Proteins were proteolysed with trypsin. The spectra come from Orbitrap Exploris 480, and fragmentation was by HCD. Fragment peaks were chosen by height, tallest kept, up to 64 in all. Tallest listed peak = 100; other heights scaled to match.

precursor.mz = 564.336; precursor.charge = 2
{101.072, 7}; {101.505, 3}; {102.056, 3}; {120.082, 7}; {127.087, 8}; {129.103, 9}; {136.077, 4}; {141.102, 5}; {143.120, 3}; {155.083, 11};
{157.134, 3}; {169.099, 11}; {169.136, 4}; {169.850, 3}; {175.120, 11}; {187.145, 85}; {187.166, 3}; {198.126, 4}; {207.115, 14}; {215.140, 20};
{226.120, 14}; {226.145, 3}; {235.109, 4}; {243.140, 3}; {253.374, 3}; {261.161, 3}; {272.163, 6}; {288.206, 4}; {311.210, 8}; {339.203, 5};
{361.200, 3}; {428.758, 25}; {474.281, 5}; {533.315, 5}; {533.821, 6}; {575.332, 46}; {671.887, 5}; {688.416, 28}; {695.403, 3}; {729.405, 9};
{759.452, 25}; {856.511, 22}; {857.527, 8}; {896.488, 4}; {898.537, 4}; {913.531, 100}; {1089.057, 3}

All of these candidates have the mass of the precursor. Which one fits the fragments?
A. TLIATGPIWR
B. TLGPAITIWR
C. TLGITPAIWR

Candidate B.

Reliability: 99%
Assignments: internal-GP-CO (127.087) | internal-PA-CO (141.102) | internal-GP (155.083) | internal-PA (169.099) | y1 (175.120) | a2 (187.145) | b2 (215.140) | internal-GPA (226.120) | b3 (272.163) | internal-LGPA (339.203) | y2 (361.200) | y7++ (428.758) | y3 (474.281) | y4 (575.332) | y5 (688.416) | y6 (759.452) | y7 (856.511) | y8 (913.531)